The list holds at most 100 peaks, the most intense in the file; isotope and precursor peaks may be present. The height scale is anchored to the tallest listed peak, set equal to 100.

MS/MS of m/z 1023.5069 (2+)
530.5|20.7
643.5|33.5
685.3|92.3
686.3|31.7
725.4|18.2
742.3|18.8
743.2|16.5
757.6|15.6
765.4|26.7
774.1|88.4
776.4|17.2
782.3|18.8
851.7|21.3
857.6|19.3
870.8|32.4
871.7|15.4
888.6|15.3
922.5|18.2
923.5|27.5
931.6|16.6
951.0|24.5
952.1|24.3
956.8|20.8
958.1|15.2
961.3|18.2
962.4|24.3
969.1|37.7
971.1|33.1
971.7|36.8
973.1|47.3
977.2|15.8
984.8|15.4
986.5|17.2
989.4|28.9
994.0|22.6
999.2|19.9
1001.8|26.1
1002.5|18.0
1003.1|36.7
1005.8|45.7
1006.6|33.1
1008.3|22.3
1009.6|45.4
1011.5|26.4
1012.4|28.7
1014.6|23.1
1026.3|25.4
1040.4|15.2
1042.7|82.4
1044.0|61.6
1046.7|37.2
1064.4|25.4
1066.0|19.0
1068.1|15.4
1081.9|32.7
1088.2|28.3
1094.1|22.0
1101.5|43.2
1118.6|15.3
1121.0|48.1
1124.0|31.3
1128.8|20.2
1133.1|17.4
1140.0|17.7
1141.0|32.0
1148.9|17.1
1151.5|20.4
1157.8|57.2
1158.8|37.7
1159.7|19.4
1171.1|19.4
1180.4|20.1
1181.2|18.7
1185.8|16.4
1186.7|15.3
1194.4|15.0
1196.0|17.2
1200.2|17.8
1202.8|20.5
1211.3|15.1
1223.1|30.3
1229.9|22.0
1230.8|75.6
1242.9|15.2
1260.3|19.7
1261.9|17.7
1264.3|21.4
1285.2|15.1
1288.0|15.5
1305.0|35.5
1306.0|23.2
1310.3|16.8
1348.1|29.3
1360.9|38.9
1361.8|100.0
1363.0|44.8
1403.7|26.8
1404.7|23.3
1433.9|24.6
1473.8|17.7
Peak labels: y4+ 530.5 | y5+ 643.5 | y8+ 971.7 | y9+ 1042.7 | y10+ 1157.8 | y11+ 1305.0 | y12+ 1361.8 | y14++ 774.1 | b6+ 685.3 | b7+ 742.3 | b13+ 1403.7 | b7-NH3+ 725.4 | b9-H2O+ 986.5 | parent-H2O++ 1014.6 | b6+ iso1 686.3 | y10+ iso1 1158.8 | y11+ iso1 1306.0 | y12+ iso1 1363.0 | b13+ iso1 1404.7
Proposed peptide: [Ammonia-loss]-QLC[Carbamidomethyl]DNAGFDATNILNKLR (high)
Mods: ammonia loss on the N-terminus and carbamidomethylation on C3 | Chemical formula: C87H140N26O29S | Calculated monoisotopic mass: 2045.0000 Da | Mass error: -0.4 ppm | Backbone bonds with an ion: 8 of 17 | Protein match: T-complex protein 1 subunit eta (Cct7, P80313) | Species: Mus musculus | Precursor neutral mass: 2044.999 Da | Order not shown by the fragments: Q1-D4, N5-A6, T11-I13, N15-R18

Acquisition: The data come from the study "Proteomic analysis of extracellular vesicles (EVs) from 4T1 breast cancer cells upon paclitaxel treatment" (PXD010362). The biological source of the sample is Mus musculus. The sample: strain: 4T1; material: extracellular vesicles; treatment: paclitaxel; time: 72 h; medium: EV-depleted medium with 5% FBS. The mass spectrometer used for acquisition was LTQ Orbitrap Elite. Fragment masses are of low resolution, good to about 0.5 m/z.